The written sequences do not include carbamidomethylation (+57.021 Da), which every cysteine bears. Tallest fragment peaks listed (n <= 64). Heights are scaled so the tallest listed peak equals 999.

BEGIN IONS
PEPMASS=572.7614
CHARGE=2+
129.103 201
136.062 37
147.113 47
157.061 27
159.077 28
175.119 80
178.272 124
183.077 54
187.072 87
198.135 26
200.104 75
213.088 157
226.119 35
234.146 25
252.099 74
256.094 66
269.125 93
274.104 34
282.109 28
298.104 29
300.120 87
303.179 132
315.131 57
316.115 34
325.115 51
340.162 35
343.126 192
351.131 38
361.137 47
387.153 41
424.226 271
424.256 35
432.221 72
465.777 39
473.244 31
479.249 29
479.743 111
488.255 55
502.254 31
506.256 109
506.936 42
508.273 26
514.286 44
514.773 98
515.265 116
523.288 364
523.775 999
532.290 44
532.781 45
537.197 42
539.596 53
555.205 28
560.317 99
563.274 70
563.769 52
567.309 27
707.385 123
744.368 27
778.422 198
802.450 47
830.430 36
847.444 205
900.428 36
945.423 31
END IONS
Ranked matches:
- AQS(+79.97)AFKEQR	0.99
Modifications: phosphorylation on S3 | Calculated mass: 1143.5074 Da | Share of listed intensity explained: 45% | Bonds covered: 7 of 8 | Neutral mass: 1143.508 Da
Ions assigned: 175.119 y1; 183.077 b2-NH3; 200.104 b2; 269.125 b3-H3PO4; 303.179 y2; 340.162 b4-H3PO4; 424.226 y7-H3PO4++; 432.221 y3; 488.255 y8-H3PO4++; 523.775 p-H3PO4++; 560.317 y4; 707.385 y5; 744.368 b7-H3PO4; 778.422 y6; 847.444 y7-H3PO4; 945.423 y7

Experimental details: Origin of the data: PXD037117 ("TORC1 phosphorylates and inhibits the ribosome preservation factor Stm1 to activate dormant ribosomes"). Organisms in this study: Saccharomyces cerevisiae and Homo sapiens. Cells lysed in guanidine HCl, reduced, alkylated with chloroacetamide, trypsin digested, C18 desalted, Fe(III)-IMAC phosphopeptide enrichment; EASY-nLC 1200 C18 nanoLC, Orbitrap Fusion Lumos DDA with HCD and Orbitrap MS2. Experimental condition: extract: phosphopeptides (Fe(III)-IMAC enrichment). Run on Orbitrap Fusion Lumos.